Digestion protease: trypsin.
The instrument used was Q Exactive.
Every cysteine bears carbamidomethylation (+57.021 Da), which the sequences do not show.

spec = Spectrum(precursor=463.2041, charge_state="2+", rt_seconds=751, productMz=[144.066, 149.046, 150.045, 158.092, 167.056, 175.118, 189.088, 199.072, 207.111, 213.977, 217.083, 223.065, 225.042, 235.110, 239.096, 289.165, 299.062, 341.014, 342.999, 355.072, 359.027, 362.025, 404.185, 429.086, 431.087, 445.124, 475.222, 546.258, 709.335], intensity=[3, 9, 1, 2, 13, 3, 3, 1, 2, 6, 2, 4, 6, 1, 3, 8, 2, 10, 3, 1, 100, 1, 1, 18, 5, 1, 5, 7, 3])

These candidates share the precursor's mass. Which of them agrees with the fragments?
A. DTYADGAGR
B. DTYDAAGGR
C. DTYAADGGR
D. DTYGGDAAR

C (DTYAADGGR). Matches among the b and y ions: 5 for A, 5 for B, 7 for C and 4 for D.

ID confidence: 0.99
Identified fragments: y3 at 289.165; y6 at 546.258; y5 at 475.222; y7 at 709.335; a2 at 189.088; y1 at 175.118; b2 at 217.083; y1-NH3 at 158.092; y4 at 404.185; b2-H2O at 199.072